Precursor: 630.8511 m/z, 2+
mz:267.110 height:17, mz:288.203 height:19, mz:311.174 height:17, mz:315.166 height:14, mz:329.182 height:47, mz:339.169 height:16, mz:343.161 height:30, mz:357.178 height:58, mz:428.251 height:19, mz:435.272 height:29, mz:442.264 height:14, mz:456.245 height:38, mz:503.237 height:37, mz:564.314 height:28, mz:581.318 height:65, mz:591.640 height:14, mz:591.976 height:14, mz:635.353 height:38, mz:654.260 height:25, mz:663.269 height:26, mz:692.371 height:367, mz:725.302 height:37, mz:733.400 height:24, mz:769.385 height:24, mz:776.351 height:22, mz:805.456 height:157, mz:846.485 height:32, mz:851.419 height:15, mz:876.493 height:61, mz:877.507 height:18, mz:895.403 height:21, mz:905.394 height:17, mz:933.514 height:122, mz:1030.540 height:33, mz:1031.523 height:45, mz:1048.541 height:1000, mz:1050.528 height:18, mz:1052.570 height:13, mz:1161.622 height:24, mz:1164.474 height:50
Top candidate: VIDGAIGAEFLR - 99%
Monoisotopic mass: 1259.6874 Da; Precursor mass error: +0.2 ppm; Bonds covered: 10 of 11; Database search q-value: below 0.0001; Order not fixed by the main ion series: L11-R12
Ions assigned: y2 = 288.203, int(IDGA) = 357.178, a5 = 428.251, y3 = 435.272, b5 = 456.245, y4 = 564.314, y11^2+ = 581.318, y5 = 635.353, y6 = 692.371, y7 = 805.456, y8 = 876.493, y9 = 933.514, y10-18 = 1030.540, y10-17 = 1031.523, y10 = 1048.541, y11 = 1161.622

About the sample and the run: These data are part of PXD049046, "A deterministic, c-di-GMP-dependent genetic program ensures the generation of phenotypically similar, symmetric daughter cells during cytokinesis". The sample was obtained from Myxococcus xanthus. The enzyme used for digestion was trypsin. Spectra were recorded on Orbitrap Exploris 480 using HCD fragmentation.